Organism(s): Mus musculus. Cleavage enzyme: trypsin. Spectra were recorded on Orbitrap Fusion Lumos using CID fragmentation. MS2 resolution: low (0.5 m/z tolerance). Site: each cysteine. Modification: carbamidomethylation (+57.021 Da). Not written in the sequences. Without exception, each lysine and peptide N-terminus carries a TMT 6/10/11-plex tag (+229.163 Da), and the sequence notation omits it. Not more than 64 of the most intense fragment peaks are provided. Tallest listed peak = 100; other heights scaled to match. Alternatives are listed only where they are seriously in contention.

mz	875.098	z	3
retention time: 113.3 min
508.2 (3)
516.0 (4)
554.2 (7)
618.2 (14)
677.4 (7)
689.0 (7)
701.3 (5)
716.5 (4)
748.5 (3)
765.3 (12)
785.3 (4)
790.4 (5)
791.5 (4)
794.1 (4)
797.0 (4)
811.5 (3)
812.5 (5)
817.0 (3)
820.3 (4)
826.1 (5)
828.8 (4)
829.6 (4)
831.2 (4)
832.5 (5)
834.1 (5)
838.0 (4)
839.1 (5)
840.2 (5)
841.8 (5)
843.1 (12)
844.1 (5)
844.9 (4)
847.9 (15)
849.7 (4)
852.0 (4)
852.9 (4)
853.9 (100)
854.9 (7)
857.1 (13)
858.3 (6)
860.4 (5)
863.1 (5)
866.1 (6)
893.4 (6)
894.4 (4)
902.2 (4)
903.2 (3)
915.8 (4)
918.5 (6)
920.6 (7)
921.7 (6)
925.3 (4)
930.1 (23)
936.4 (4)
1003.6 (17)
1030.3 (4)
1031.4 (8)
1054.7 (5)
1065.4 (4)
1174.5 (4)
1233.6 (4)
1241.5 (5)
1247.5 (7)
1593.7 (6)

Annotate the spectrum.
| m/z | ion |
|---|---|
| 618.2 | y5 |
| 765.3 | y6 +F |
| 893.4 | y7 +Q |
| 1030.3 | y8 +H |
| 1174.5 | y10 +GS |
| 853.9 | y15^2 |
| 677.4 | b4 |
| 790.4 | b5 +L |
| 918.5 | b6 +Q |
| 1031.4 | b7 +I |
| 1247.5 | b9 +TD |
| 1593.7 | b13 |
| 930.1 | b15^2 +HQ |
| 1003.6 | b16^2 +F |
| 857.1 | b14-18^2 |
| 894.4 | y7 iso1 |

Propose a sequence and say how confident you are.
SVCTLQITDTTGSHQFPAM(ox)QR - firm

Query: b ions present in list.
b4, b5, b6, b7, b9, b13, b15 and b16.

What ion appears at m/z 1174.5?
Peak m/z 1174.5 -> y10: the last 10 residues (GSHQFPAMQR), charge 1+.

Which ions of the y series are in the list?
y5, y6, y7, y8, y10 and y15.